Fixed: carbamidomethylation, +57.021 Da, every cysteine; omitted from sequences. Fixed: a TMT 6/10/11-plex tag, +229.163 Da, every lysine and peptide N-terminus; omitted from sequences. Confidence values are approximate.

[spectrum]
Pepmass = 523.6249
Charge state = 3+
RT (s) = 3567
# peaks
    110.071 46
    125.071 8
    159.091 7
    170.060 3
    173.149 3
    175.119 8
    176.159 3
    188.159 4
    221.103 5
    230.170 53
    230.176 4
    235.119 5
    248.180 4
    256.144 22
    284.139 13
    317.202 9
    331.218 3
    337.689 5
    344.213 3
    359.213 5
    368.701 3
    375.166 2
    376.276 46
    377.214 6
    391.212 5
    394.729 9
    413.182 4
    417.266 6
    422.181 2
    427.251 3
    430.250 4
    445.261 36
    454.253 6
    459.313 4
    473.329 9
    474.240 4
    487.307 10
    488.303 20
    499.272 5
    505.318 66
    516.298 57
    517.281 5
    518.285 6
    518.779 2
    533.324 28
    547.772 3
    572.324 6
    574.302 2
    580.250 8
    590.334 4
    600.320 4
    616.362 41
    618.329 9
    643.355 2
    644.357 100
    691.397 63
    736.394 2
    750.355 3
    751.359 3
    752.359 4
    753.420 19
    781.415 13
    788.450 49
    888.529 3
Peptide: SQAQHPWEK
How sure: 0.99
Mass error: +1.0 ppm
Bonds covered: 8 of 8
Precursor neutral mass: 1567.853 Da
Annotation: 644.357 b4, 505.318 y2, 691.397 y3, 516.298 b3, 230.170 intact tag, 788.450 y4, 376.276 y1, 110.071 imm(H), 616.362 a4, 445.261 b2, 256.144 internal PW-CO, 488.303 a3, 753.420 a5, 781.415 b5, 284.139 internal PW, 487.307 y2-H2O, 317.202 b1, 394.729 y4 2+, 159.091 imm(W), 417.266 a2, 454.253 y5-H2O 2+, 518.285 y6-H2O 2+, 337.689 y3-NH3 2+, 499.272 b3-NH3, 235.119 internal HP, 391.212 b5 2+, 413.182 internal PWE, 427.251 b2-H2O, 518.779 y6-NH3 2+

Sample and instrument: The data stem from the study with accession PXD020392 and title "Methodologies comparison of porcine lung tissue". Sample: Sus scrofa domesticus. Sample details: material: lung tissue; tmt mix: control and hydrogen sulfide inhalation lung samples; fraction: fraction 4. Proteolysis: trypsin. Acquisition: HCD on Orbitrap Fusion Lumos.